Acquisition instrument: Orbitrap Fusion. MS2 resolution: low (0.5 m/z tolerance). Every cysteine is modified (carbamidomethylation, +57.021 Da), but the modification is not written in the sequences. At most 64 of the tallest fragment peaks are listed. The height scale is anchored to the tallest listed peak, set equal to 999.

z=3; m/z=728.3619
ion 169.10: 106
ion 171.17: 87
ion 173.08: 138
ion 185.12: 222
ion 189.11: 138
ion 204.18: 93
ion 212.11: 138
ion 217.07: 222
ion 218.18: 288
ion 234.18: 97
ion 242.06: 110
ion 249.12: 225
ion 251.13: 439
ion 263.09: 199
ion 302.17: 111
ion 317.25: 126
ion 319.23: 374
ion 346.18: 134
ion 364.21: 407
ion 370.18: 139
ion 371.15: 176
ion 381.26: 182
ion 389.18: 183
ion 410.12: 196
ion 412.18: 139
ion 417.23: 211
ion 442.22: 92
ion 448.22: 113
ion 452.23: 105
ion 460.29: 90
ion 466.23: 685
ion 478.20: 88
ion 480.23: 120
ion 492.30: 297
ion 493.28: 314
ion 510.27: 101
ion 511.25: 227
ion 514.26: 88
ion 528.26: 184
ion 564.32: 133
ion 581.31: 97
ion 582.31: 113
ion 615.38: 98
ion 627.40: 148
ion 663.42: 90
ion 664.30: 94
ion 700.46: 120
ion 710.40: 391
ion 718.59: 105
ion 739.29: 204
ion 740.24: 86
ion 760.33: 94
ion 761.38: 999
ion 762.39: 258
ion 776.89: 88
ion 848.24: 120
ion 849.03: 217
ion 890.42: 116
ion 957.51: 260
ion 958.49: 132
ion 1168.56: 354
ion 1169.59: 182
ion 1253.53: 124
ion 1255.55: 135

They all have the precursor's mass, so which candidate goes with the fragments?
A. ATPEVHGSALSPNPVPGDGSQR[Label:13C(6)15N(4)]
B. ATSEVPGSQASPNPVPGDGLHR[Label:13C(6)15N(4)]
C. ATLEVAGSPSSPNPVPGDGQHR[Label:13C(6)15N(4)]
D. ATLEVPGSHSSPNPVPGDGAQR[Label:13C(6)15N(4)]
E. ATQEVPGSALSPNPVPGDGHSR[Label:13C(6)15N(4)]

B

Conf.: 99%
Peak labels: y(1) 185.12, y(3)^2 218.18, y(4) 492.30, y(6) 664.30, y(7) 761.38, y(7)^2 381.26, y(9) 957.51, y(11) 1168.56, y(12) 1255.55, b(2) 173.08, b(4) 389.18, b(16)^2 760.33, y(3)-H2O 417.23, b(4)-H2O 371.15, y(7)+i 762.39, y(9)+i 958.49, y(11)+i 1169.59